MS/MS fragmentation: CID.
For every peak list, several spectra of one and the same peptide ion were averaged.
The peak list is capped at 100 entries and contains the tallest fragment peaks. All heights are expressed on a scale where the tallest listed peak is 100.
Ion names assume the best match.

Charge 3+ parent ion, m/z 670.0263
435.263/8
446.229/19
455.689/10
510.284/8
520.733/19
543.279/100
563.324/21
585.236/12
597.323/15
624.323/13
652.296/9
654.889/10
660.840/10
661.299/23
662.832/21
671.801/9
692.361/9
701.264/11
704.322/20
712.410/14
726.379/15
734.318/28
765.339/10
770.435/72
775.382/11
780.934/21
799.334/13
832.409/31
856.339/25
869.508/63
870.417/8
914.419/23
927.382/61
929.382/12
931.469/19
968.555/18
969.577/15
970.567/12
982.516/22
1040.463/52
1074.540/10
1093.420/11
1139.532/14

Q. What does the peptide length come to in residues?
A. Peptide length = 19 residues.

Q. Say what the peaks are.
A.
435.263  y8 2+
446.229  y4
455.689  b9-NH3 2+
520.733  b10 2+
543.279  y5
585.236  b5
597.323  y17 3+
654.889  y13 2+
712.410  y14 2+
770.435  y7
780.934  y15 2+
799.334  b7
856.339  b8
869.508  y8
927.382  b9
931.469  b18 2+
968.555  y9
1040.463  b10
1139.532  b11

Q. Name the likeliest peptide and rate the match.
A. SMTQHN[+0.9840]VGALVVVKPGQNK
ID confidence: 0.99